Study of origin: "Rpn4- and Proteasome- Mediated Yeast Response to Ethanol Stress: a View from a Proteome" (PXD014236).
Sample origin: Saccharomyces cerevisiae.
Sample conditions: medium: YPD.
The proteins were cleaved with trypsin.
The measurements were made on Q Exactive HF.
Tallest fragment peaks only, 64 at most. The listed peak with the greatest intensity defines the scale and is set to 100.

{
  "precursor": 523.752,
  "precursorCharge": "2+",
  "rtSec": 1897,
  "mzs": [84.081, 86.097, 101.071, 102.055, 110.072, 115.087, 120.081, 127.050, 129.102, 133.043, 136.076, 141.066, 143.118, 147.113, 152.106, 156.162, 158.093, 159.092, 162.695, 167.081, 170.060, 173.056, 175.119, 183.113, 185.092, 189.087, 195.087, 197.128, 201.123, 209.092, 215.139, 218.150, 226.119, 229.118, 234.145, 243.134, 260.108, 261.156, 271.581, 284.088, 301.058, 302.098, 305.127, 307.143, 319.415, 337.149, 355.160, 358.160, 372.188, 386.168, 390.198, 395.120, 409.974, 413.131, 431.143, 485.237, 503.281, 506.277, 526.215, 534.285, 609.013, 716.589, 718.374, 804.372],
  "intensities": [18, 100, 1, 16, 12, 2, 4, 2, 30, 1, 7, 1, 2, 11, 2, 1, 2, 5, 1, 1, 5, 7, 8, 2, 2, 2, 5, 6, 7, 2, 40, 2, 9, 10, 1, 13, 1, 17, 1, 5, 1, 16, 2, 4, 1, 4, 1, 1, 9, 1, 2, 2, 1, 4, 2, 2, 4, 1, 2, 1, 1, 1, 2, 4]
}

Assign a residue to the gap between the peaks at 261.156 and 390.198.
That is a gap of 129.042, so it matches glutamate (E) (residue mass 129.043).

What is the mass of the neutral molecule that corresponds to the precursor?
M = (m/z − 1.00728) × 2 = 1045.489 Da.

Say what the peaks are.
y1+ at 147.113 | y2+ at 261.156 | y3+ at 390.198 | y4+ at 503.281 | y7+ at 804.372 | b2+ at 243.134 | y1-H2O+ at 129.102 | y3-H2O+ at 372.188 | b5-H2O+ at 526.215 | a2+ at 215.139 | GD internal at 173.056 | EGD-H2O internal at 284.088 | EGD internal at 302.098 | DEL internal at 358.160 | EGDE internal at 431.143 | K-NH3 immonium at 84.081 | L/I immonium at 86.097 | E immonium at 102.055

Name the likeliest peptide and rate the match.
LEGDELENK
Probability correct: 98%